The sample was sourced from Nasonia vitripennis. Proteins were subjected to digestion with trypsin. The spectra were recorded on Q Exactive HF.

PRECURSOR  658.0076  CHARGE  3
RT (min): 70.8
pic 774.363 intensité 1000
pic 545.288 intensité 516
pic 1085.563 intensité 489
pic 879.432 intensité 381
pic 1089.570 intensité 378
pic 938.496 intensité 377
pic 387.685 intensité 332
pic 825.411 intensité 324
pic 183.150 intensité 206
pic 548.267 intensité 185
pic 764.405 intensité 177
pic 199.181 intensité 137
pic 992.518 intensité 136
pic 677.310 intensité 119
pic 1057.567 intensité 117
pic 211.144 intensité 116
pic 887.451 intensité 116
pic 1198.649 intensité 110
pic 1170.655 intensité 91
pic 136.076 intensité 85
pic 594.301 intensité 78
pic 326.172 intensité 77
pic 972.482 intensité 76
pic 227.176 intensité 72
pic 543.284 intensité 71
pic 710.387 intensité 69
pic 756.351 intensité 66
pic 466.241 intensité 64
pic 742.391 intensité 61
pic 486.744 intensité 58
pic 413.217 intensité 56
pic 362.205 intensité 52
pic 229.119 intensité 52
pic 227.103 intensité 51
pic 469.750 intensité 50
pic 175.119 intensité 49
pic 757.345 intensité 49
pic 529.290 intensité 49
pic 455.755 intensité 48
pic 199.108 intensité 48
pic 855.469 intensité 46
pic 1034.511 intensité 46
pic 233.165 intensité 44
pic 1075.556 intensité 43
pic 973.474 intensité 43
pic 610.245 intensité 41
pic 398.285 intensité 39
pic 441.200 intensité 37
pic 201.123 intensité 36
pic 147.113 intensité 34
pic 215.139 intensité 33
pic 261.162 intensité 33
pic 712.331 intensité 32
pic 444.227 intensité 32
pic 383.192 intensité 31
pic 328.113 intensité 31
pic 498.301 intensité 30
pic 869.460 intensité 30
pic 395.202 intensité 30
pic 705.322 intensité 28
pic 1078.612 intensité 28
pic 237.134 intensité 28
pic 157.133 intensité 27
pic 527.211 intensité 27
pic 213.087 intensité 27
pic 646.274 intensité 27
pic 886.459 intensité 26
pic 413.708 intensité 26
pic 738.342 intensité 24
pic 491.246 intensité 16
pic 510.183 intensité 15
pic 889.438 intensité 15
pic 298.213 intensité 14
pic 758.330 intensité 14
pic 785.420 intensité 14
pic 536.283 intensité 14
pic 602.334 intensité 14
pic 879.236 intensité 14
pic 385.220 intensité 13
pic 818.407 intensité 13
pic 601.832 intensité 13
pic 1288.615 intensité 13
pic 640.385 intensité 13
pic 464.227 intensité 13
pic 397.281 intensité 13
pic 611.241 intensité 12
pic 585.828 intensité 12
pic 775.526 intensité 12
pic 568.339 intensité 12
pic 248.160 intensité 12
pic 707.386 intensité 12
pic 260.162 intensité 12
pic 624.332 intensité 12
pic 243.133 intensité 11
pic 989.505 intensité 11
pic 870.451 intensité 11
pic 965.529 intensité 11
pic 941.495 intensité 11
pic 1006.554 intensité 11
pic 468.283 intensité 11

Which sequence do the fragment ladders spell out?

Precursor record: m/z 658.0076 | charge 3+ | neutral mass 1971.001 Da.

From the C-terminus, the y series, with water plus one proton (19.018) as its origin:
y1 147.113: +128.095 = K
y2 248.160: +101.047 = T
y3 362.205: +114.045 = N
y4 491.246: +129.041 = E
y5 548.267: +57.021 = G
y6 677.310: +129.043 = E
y7 774.363: +97.053 = P
y8 887.451: +113.088 = L/I
y9 1034.511: +147.060 = F
From the final y ion to the full peptide (MH+): 937.50 = a gap of unknown composition

Starting from a proton (1.007), the b series reads from the N-terminus:
b2 229.119: +228.112 = a gap (could be D + L/I, or E + V, or M + P, in either order)
b3 385.220: +156.101 = R
b4 498.301: +113.081 = L/I
b6 710.387: +212.086 = a gap (could be D + P, in either order)
b7 825.411: +115.024 = D
b8 938.496: +113.085 = L/I
b9 1085.563: +147.067 = F
b10 1198.649: +113.086 = L/I

Putting the steps together: [gap 228.112]RL[gap 212.086]DLFLPEGENTK. This is not a full sequence. L stands for leucine or isoleucine, which have the same mass.

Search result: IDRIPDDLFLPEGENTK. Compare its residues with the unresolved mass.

ID weighs 228.111, for the gap of 228.112.
PD weighs 212.080, for the gap of 212.086.
Total: 1970.995 Da calculated, 1971.001 Da from the precursor.

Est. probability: 0.99
Labelled peaks: 147.11 (y1), 183.15 (int IP-CO), 199.11 (int PE-CO), 201.12 (a2), 211.14 (int IP), 213.09 (int PD), 227.10 (int PE), 229.12 (b2), 233.17 (int LF-CO), 248.16 (y2), 261.16 (int LF), 326.17 (int IPD), 328.11 (int PDD), 362.21 (y3), 385.22 (b3), 387.69 (y7^2), 441.20 (int IPDD), 444.23 (y8^2), 469.75 (b8^2), 491.25 (y4), 498.30 (b4), 527.21 (int PEGEN), 543.28 (b9^2), 548.27 (y5), 677.31 (y6), 710.39 (b6), 756.35 (y7-H2O), 774.36 (y7), 825.41 (b7), 887.45 (y8), 938.50 (b8), 1034.51 (y9), 1057.57 (a9), 1085.56 (b9), 1170.66 (a10), 1198.65 (b10)